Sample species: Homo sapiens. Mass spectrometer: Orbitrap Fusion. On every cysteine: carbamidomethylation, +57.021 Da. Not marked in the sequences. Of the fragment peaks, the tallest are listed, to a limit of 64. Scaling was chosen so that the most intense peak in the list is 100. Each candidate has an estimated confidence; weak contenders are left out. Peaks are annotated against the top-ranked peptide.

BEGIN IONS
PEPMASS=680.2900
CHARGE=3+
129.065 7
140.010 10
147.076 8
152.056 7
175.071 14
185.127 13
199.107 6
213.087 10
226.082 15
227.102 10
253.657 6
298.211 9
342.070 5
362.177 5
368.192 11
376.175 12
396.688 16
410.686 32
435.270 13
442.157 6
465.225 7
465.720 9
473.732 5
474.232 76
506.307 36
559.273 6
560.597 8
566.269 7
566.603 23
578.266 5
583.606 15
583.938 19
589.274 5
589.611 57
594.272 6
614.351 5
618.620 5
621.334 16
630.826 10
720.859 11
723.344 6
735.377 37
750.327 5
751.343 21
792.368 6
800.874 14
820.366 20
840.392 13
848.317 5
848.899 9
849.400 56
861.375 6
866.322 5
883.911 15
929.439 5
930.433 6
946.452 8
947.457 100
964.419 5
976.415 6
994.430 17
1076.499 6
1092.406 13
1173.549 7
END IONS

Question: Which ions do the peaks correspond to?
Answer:
185.127 y1 +R(+10)
298.211 y2 +L
435.270 y3 +H
506.307 y4 +A
253.657 y4++
621.334 y5 +D
735.377 y6 +N
368.192 y6++
947.457 y8 +PD
474.232 y8++
1076.499 y9 +E
1173.549 y10 +P
720.859 y12++ +R(+10)T
800.874 y13++ +C
849.400 y14++ +P
566.603 y14+++
976.415 y16++ +SS(ph)
175.071 b2 +SS
342.070 b3 +S(ph)
1092.406 b9
929.439 y8-H2O
930.433 y8-NH3
465.225 y8-H2O++
465.720 y8-NH3++
792.368 y13-NH3++
840.392 y14-H2O++
883.911 y15-H3PO4++
994.430 b9-H3PO4
147.076 a2
199.107 int(TP)
213.087 int(PD)
227.102 int(PE)
442.157 int(PDND)
751.343 int(PCR(+10)TPE)

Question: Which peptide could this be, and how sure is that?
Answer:
1) SSS(ph)PCR(+10)TPEPDNDAHLR(+10) - 98%